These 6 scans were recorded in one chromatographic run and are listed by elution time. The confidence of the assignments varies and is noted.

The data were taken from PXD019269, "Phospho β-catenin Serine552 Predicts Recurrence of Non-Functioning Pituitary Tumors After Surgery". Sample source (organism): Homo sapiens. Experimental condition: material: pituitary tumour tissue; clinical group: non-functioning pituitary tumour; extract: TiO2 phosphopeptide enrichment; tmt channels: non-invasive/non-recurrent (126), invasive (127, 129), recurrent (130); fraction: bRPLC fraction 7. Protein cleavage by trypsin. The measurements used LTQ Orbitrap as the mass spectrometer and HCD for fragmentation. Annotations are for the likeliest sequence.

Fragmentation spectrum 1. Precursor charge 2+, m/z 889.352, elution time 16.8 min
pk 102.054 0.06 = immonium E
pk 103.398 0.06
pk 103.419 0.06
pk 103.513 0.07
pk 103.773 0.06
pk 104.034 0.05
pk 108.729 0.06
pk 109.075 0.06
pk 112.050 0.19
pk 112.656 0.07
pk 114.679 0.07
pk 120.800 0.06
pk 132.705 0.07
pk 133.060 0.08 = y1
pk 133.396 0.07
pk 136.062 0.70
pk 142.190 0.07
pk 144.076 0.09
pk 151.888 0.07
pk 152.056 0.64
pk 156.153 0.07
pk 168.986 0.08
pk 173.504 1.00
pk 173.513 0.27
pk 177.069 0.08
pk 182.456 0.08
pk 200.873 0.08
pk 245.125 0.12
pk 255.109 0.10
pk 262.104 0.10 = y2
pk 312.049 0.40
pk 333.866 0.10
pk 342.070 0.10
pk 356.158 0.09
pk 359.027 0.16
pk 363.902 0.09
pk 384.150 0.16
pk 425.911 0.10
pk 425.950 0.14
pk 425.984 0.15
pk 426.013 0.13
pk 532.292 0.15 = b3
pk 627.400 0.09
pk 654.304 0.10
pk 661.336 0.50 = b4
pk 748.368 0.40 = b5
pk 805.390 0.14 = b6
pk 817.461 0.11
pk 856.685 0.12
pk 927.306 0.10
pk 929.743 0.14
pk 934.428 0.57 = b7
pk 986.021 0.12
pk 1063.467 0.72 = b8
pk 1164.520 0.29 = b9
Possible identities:
#1 [TMT6plex]-SSQESGEETGS[Phospho]QEN (prob. 0.99)

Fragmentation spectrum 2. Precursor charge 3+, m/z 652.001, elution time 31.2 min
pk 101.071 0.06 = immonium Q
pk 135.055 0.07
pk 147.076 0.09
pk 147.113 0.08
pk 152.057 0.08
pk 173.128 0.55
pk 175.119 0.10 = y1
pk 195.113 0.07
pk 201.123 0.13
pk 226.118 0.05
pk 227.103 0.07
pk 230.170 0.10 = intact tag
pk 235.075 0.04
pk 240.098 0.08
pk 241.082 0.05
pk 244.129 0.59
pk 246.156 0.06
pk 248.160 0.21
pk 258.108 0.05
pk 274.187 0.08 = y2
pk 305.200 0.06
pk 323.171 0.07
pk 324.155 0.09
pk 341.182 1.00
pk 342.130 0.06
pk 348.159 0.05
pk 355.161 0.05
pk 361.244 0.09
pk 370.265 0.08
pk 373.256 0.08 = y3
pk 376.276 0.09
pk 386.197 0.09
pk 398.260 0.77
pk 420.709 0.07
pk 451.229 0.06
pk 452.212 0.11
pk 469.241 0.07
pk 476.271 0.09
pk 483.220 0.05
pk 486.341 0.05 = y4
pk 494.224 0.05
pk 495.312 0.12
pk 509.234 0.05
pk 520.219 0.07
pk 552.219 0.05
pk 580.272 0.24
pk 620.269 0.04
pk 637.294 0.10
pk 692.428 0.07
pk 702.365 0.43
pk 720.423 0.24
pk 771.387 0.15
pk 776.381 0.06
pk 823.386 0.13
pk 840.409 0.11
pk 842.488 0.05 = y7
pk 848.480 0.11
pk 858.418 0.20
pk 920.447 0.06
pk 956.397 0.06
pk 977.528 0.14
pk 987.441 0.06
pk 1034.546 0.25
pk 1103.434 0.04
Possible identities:
#1 [TMT6plex]-SLDM[Oxidation]TDNSNNQLVVR with an M+3 precursor (prob. 0.45)

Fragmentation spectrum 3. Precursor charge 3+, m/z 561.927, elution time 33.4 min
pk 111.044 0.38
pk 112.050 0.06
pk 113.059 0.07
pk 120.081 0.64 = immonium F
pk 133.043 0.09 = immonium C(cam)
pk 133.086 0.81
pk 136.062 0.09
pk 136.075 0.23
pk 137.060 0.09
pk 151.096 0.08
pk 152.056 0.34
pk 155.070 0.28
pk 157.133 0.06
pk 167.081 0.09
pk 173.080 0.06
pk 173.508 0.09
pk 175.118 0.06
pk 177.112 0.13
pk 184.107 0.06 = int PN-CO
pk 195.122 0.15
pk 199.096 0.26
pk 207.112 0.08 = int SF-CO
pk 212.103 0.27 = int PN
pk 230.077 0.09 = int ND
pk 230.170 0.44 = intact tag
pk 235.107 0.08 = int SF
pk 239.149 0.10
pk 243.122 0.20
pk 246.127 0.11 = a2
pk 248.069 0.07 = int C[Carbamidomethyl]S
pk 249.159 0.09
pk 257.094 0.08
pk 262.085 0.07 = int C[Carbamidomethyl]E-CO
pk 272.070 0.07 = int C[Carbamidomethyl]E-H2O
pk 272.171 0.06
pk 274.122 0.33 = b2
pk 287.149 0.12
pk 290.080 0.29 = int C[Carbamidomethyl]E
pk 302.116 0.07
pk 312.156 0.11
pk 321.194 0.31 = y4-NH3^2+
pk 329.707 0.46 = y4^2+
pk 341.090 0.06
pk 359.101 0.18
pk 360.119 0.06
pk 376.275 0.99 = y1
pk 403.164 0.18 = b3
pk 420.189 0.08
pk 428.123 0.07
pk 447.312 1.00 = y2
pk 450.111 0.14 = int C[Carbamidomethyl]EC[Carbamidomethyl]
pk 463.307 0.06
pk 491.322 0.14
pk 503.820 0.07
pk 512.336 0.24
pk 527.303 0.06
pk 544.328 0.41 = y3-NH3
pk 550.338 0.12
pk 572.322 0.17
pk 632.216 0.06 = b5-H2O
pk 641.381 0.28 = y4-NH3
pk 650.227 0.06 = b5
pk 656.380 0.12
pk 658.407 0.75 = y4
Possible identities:
#1 LC[Carbamidomethyl]EC[Carbamidomethyl]SFNDPNAK[TMT6plex] (prob. 0.99)

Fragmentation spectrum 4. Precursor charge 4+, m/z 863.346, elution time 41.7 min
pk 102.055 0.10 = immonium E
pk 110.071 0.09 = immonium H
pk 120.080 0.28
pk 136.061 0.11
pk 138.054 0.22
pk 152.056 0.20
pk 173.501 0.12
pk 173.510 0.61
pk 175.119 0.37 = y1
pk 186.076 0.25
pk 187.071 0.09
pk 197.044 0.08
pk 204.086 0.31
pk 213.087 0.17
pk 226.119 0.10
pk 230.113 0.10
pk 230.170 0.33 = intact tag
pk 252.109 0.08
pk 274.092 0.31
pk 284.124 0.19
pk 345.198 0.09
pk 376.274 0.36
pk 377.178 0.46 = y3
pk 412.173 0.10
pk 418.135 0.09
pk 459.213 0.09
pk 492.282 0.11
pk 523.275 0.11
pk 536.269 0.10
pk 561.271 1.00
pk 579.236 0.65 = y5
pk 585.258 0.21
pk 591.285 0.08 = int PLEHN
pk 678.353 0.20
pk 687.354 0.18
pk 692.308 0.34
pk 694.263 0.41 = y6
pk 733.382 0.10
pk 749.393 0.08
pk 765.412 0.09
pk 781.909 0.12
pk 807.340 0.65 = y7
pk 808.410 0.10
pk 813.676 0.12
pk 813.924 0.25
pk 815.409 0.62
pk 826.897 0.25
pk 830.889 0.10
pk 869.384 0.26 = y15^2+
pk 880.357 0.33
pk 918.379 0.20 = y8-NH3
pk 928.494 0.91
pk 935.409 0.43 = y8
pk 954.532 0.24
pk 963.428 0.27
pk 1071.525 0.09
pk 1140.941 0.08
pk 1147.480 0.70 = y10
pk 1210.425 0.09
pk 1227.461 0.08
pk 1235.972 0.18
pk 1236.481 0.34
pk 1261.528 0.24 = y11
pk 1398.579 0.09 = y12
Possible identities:
#1 [TMT6plex]-TDM[Oxidation]DGVGDQC[Carbamidomethyl]DNC[Carbamidomethyl]PLEHNPDQLDSDSDR (prob. 0.80)
#2 [TMT6plex]-TDMDGVGDQC[Carbamidomethyl]DNC[Carbamidomethyl]P[Oxidation]LEHNPDQLDSDSDR (prob. 0.05)

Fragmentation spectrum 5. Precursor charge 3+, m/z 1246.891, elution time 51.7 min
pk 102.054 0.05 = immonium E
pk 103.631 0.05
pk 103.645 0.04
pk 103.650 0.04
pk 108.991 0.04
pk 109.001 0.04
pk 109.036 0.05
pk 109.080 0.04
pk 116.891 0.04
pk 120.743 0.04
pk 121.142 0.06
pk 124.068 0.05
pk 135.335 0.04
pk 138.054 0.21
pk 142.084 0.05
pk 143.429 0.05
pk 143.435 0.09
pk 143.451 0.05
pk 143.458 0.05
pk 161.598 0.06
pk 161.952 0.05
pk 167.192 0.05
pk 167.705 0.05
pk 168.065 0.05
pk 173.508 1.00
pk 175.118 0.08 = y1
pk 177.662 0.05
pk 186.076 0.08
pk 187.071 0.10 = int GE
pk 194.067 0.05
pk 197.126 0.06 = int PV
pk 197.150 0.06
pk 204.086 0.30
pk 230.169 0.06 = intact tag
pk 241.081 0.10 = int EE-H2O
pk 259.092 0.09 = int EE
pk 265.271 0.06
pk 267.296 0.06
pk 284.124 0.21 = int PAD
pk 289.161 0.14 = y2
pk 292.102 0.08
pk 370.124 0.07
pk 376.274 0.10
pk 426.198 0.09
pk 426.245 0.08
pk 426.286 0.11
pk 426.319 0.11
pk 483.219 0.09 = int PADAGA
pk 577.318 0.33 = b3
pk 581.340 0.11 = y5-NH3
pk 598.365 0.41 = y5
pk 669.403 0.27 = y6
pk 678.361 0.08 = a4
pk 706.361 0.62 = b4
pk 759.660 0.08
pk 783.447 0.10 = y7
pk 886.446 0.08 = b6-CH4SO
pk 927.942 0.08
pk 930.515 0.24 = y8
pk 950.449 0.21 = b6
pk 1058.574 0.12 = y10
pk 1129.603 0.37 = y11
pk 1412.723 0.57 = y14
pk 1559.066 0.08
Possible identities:
#1 [TMT6plex]-FAEEPM[Oxidation]QSDSEDGEEEEAAPADAGAFNAPVINR (prob. 0.75)
#2 [TMT6plex]-FAEEP[Oxidation]MQSDSEDGEEEEAAPADAGAFNAPVINR (prob. 0.15)

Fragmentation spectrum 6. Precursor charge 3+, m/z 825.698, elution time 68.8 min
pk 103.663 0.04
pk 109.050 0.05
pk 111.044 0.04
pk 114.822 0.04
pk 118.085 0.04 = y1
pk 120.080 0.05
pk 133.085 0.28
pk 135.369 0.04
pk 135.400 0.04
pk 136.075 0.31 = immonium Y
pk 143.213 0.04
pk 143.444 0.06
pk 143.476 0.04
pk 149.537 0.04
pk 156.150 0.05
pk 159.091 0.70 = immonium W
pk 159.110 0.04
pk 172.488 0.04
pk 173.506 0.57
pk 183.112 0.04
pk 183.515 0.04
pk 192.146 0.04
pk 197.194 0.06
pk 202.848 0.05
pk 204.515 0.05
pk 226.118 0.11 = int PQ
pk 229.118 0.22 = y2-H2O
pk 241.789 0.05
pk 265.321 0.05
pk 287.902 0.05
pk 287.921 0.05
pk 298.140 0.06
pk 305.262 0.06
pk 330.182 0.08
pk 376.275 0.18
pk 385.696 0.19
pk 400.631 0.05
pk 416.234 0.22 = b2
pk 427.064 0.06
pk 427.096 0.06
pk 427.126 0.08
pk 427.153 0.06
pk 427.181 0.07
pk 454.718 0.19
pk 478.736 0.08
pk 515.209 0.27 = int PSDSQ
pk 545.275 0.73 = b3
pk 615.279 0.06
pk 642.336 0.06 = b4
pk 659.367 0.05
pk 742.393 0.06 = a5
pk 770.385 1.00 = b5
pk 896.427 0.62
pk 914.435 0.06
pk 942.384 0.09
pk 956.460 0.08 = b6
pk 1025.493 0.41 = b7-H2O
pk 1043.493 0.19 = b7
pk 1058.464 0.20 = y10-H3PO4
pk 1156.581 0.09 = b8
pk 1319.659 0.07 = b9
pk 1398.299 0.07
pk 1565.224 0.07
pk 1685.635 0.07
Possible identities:
#1 [TMT6plex]-ADEPQWSLYPSDSQVS[Phospho]EEV (prob. 0.50)
#2 [TMT6plex]-ADEPQWSLYPS[Phospho]DSQVSEEV (prob. 0.25)
#3 [TMT6plex]-ADEPQWSLYPSDS[Phospho]QVSEEV (prob. 0.20)